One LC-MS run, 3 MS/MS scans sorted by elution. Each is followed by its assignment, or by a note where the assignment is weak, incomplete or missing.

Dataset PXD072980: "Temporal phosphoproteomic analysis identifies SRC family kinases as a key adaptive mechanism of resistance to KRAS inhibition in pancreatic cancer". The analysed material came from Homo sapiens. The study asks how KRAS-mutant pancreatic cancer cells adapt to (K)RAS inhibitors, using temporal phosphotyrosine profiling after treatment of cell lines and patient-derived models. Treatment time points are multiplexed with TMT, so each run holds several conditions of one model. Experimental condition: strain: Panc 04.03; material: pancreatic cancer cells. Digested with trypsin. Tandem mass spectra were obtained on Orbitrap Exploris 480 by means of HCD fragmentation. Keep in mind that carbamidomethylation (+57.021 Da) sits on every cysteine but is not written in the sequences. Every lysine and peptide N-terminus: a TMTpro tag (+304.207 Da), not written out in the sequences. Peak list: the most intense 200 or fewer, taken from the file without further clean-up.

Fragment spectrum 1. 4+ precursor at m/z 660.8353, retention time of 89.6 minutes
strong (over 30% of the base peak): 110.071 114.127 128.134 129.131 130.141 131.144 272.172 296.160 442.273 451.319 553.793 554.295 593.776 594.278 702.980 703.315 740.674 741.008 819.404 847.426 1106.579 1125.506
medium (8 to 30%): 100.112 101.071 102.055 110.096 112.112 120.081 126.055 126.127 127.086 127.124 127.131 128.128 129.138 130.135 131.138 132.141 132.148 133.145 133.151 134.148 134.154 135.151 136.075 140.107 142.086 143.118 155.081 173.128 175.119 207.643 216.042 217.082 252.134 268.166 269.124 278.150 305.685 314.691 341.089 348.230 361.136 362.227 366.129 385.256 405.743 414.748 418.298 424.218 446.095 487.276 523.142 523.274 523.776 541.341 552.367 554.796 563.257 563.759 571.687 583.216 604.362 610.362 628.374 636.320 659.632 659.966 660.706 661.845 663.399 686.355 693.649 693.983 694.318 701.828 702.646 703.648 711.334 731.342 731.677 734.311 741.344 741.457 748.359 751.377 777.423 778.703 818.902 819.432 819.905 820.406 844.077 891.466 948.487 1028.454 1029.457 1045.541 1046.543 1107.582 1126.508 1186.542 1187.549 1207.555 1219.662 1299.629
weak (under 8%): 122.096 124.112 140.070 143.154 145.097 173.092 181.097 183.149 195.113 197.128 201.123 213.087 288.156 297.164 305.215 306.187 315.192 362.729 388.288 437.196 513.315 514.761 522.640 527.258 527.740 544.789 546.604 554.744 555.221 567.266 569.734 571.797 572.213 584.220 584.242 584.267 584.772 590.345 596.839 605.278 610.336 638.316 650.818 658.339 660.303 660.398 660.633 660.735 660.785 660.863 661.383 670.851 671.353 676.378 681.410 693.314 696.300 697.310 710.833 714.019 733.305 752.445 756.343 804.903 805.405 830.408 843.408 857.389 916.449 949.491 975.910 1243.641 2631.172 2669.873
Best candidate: HVSISY(+79.97)DIPPTPGNTYQIPR at M+1 - 50%; alternatively HVSISYDIPPTPGNTY(+79.97)QIPR at M+1 - 40%; alternatively HVSISYDIPPT(+79.97)PGNTYQIPR at M+1 - 5%
Same sequence; the site is what is uncertain.
Ion assignments, taking the likeliest candidate: 593.776 b7++; 442.273 b1; 296.160 internal-PPT; 594.278 b7++ iso1; 131.144 reporter ion; 128.134 reporter ion; 130.141 reporter ion; 129.131 reporter ion; 110.071 imm(H); 272.172 y2; 314.691 b3++; 130.135 reporter ion; 128.128 reporter ion; 131.138 reporter ion; 133.151 reporter ion; 405.743 b5-H2O++; 129.138 reporter ion; 305.685 b3-H2O++; 127.124 reporter ion; 133.145 reporter ion; 132.141 reporter ion; 136.075 imm(Y); 541.341 b2; 134.154 reporter ion; 1045.541 y9; 523.274 y9++; 414.748 b5++; 127.131 reporter ion; 135.151 reporter ion; 126.127 reporter ion; 362.227 b4-H2O++; 134.148 reporter ion; 132.148 reporter ion; 216.042 imm(Y(ph)); 175.119 y1; 628.374 b3; 741.457 b4; 1046.543 y9 iso1; 446.095 internal-SY(+79.97)D; 1187.549 b7 iso1; 385.256 y3; 278.150 internal-PPT-H2O; 948.487 y8; 1299.629 b8; 777.423 y6; 1186.542 b7; 101.071 imm(Q); 523.776 y9++ iso1; 610.362 b3-H2O; 891.466 y7; 269.124 internal-PGN; 670.851 y12++; 315.192 b3++ iso1; 949.491 y8 iso1; 671.353 y12++ iso1; 306.187 b3-H2O++ iso1; 305.215 tag ion; 297.164 internal-PPT iso1; 514.761 y9-NH3++; 362.729 b4-H2O++ iso1; 676.378 y5; 288.156 internal-SIS; 1243.641 y11; 527.258 b6-H2O++; 513.315 y4

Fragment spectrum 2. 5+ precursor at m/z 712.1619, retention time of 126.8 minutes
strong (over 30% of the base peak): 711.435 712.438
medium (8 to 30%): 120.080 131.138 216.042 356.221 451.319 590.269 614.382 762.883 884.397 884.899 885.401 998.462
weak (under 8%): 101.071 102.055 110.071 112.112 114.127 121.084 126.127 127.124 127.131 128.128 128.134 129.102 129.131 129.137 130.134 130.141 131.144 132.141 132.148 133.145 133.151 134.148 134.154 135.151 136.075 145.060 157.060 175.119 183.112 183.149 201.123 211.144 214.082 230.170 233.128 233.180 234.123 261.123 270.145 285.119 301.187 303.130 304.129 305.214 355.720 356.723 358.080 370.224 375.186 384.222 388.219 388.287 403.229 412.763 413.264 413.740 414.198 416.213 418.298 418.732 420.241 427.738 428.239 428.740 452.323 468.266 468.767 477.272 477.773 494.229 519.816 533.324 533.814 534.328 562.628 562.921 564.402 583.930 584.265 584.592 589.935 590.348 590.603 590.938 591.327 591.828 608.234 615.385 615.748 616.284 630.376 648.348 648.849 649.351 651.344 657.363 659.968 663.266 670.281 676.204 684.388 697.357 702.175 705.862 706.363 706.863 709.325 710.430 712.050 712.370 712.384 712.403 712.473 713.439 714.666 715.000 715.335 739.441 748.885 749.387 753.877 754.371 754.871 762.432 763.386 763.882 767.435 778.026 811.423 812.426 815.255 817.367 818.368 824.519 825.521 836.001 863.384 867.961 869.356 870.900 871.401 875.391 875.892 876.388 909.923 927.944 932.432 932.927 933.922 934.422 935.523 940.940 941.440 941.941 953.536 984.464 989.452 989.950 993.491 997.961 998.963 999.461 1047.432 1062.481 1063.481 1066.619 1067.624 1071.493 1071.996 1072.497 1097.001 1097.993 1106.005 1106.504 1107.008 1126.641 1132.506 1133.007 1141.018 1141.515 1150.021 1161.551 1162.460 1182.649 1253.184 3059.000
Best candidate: DLPHSVIDNDNY(+79.97)LNFSSLSSGALPYK at M+2 - 99%
Backbone bonds with an ion: 20 of 25
Ion assignments: 356.221 y3++; 451.319 y1; 120.080 imm(F); 884.397 b12++; 884.899 b12++ iso1; 614.382 y2; 762.883 b11++; 216.042 imm(Y(ph)); 998.462 b14++ iso1; 131.138 reporter ion; 885.401 b12++ iso2; 130.141 reporter ion; 131.144 reporter ion; 132.141 reporter ion; 136.075 imm(Y); 129.131 reporter ion; 997.961 b14++; 128.128 reporter ion; 427.738 b5++; 452.323 y1 iso1; 130.134 reporter ion; 763.386 b11++ iso1; 233.128 internal-PY-CO; 128.134 reporter ion; 356.723 y3++ iso1; 941.440 b13++ iso1; 705.862 b10++; 129.137 reporter ion; 533.324 b2; 940.940 b13++; 468.266 b6-H2O++; 127.131 reporter ion; 998.963 b14++ iso2; 420.241 b1; 134.148 reporter ion; 615.385 y2 iso1; 706.363 b10++ iso1; 135.151 reporter ion; 133.145 reporter ion; 591.327 b8++; 132.148 reporter ion; 384.222 b4++; 591.828 b8++ iso1; 533.814 b7++; 428.239 b5++ iso1; 127.124 reporter ion; 110.071 imm(H); 134.154 reporter ion; 477.272 b6++; 941.941 b13++ iso2; 875.892 b12-NH3++; 126.127 reporter ion; 133.151 reporter ion; 305.214 tag ion; 1071.996 b15++ iso1; 763.882 b11++ iso2; 989.950 b14-NH3++ iso1; 1066.619 b7; 875.391 b12-H2O++; 121.084 imm(F) iso1; 932.432 b13-NH3++; 989.452 b14-NH3++; 953.536 b6; 932.927 b13-NH3++ iso1; 477.773 b6++ iso1; 261.123 internal-PY; 876.388 b12-NH3++ iso1; 648.348 b9++; 418.732 b5-H2O++; 648.849 b9++ iso1; 1062.481 b15-H2O++; 753.877 b11-H2O++; 375.186 internal-SSLS; 767.435 b4; 303.130 internal-SSGA; 183.149 internal-LP-CO; 1150.021 b17-NH3++; 183.112 internal-SL-H2O; 1067.624 b7 iso1; 1071.493 b15++; 824.519 y4; 649.351 b9++ iso2; 201.123 internal-SL; 935.523 b6-H2O; 1126.641 y8; 468.767 b6-H2O++ iso1; 1106.504 b16-H2O++ iso1; 706.863 b10++ iso2; 412.763 y4++; 1072.497 b15++ iso2; 1107.008 b16-H2O++ iso2; 825.521 y4 iso1; 413.264 y4++ iso1; 145.060 internal-SG; 739.441 a4; 534.328 b2 iso1; 428.740 b5++ iso2; 358.080 internal-NY(+79.97); 630.376 b3; 999.461 b14++ iso3; 211.144 internal-LP; 1106.005 b16-H2O++

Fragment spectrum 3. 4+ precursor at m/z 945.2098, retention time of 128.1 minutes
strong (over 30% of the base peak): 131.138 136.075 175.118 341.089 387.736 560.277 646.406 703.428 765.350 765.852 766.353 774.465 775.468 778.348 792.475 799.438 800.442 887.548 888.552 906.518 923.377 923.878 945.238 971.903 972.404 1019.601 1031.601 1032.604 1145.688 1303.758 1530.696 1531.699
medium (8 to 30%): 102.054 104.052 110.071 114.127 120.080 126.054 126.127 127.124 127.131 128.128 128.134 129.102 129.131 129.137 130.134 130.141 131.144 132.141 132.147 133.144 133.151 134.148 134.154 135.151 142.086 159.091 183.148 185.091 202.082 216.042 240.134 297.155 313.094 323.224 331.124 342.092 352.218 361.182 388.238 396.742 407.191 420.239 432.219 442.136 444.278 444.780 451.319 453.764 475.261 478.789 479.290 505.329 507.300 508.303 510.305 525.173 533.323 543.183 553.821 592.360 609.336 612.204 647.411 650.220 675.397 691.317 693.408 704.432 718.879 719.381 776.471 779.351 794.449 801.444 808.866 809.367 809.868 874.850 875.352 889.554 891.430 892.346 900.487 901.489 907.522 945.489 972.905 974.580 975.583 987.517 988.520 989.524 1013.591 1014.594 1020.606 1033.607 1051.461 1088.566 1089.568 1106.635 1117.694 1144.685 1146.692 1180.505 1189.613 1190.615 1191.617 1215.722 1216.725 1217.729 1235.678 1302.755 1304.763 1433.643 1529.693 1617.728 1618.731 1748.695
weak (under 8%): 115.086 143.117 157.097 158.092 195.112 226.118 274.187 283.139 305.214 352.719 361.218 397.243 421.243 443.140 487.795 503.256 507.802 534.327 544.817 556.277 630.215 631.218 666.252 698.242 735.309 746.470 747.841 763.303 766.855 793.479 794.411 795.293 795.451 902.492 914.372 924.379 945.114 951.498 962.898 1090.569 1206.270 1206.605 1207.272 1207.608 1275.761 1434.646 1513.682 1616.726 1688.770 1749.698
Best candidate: SISTVNLSENSSVVIPPPDY(+79.97)LECLSMGAAADR at M+1 - 99%
Backbone bonds with an ion: 21 of 31
Ion assignments: 774.465 b5-H2O; 971.903 y17++; 923.377 y16++; 775.468 b5-H2O iso1; 972.404 y17++ iso1; 923.878 y16++ iso1; 906.518 b6; 778.348 y8; 792.475 b5; 175.118 y1; 560.277 y6; 136.075 imm(Y); 1019.601 b7; 131.138 reporter ion; 128.134 reporter ion; 131.144 reporter ion; 127.131 reporter ion; 135.151 reporter ion; 129.137 reporter ion; 129.131 reporter ion; 130.134 reporter ion; 132.141 reporter ion; 134.148 reporter ion; 130.141 reporter ion; 133.144 reporter ion; 693.408 b4; 133.151 reporter ion; 128.128 reporter ion; 216.042 imm(Y(ph)); 1051.461 y10; 891.430 y9; 134.154 reporter ion; 132.147 reporter ion; 127.124 reporter ion; 1106.635 b8; 126.127 reporter ion; 691.317 y7; 102.054 imm(E); 1180.505 y11; 407.191 internal-PPPD; 432.219 y4; 650.220 internal-PPPDY(+79.97); 1235.678 b9; 874.850 y15++; 907.522 b6 iso1; 776.471 b5-H2O iso2; 875.352 y15++ iso1; 1748.695 y15; 779.351 y8 iso1; 505.329 b2; 331.124 internal-SEN; 104.052 imm(M); 1020.606 b7 iso1; 592.360 b3; 972.905 y17++ iso2; 361.182 y3; 675.397 b4-H2O; 924.379 y16++ iso2; 795.293 internal-PPDY(+79.97)LE; 305.214 tag ion; 793.479 b5 iso1; 1749.698 y15 iso1; 158.092 y1-NH3; 763.303 internal-PPPDY(+79.97)L; 503.256 y5; 914.372 y16-H2O++; 666.252 internal-PPDY(+79.97)L; 698.242 internal-PDY(+79.97)LE; 962.898 y17-H2O++